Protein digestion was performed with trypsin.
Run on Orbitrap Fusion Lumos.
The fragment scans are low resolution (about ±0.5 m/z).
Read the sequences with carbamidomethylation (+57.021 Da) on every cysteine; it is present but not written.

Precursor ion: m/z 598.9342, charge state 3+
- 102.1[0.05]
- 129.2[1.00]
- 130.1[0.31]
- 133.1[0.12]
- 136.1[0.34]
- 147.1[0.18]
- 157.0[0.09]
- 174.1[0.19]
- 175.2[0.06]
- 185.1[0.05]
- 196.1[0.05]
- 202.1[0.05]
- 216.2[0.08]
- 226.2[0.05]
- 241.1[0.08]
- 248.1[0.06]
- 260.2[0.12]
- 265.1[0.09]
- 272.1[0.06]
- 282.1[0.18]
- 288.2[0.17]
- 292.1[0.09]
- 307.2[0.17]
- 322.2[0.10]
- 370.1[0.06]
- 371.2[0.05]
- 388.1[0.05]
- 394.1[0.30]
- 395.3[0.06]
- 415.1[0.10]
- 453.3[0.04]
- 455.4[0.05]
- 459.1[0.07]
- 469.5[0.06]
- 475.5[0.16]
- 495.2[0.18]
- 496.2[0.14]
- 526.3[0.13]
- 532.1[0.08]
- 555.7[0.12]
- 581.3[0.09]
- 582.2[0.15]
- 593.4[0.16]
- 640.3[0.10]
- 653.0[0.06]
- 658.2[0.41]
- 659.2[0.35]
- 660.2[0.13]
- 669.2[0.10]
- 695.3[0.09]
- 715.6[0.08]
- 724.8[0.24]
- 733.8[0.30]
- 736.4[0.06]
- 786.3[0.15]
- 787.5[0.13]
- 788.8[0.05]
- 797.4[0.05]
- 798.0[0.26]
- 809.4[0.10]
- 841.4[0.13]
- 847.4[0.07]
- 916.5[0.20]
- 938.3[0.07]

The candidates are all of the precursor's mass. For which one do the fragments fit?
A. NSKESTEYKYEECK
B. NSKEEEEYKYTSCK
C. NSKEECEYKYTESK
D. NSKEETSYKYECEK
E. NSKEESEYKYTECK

NSKEEEEYKYTSCK, listed as B. How many b and y ions match? 7 for A, 13 for B, 6 for C, 6 for D and 9 for E.

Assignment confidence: near certain, 99%
Annotated peaks: 129.2 y_1-H2O; 136.1 immonium Y; 147.1 y_1; 174.1 a_2; 185.1 b_2-NH3; 202.1 b_2; 248.1 y_4²⁺; 307.2 y_2; 394.1 y_3; 395.3 y_3 M+1; 459.1 b_4; 475.5 y_7²⁺; 495.2 y_4; 532.1 y_12³⁺; 640.3 y_5-H2O; 658.2 y_5; 669.2 y_10²⁺; 786.3 y_6; 797.4 y_12²⁺; 841.4 y_13²⁺